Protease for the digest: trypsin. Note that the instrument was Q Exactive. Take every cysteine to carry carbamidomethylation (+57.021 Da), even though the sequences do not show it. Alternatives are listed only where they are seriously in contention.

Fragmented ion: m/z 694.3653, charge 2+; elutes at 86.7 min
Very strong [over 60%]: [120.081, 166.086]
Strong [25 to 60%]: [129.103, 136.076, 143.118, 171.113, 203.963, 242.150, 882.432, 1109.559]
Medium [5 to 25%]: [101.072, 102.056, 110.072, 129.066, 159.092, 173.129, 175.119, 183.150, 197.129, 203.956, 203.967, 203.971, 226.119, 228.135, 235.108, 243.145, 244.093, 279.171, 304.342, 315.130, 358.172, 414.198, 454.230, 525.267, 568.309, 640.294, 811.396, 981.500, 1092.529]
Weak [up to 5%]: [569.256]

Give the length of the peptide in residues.
A total of 13 residues.

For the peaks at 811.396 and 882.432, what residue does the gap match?
The spacing comes out at 71.036. That corresponds to alanine (A), residue mass 71.037.

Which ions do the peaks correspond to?
y1 +F at 166.086, y2 +L at 279.171, b2 +NK at 243.145, b3 +D at 358.172, b5 +PI at 568.309, b7 +NE at 811.396, b8 +A at 882.432, b9 +V at 981.500, b11 +AG at 1109.559, b2-17 at 226.119, b11-17 at 1092.529, int. AG-28 at 101.072, int. AG at 129.066, int. AV-28 at 143.118, int. AV at 171.113, int. IN at 228.135, int. AVA at 242.150, int. NE at 244.093, int. NEA at 315.130, int. NEAV at 414.198, int. PINE at 454.230, int. PINEA at 525.267, immonium E at 102.056, immonium F at 120.081

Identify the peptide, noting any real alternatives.
1) NKDPINEAVAGLF | 0.99

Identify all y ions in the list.
y1 and y2.

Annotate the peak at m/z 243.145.
m/z 243.145 is labelled b2, which refers to the first 2 residues (NK), charge 1+.

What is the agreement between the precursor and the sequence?
Since the calculated m/z is 694.3644, the error works out to +1.2 ppm.

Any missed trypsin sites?
1 skipped, after K2.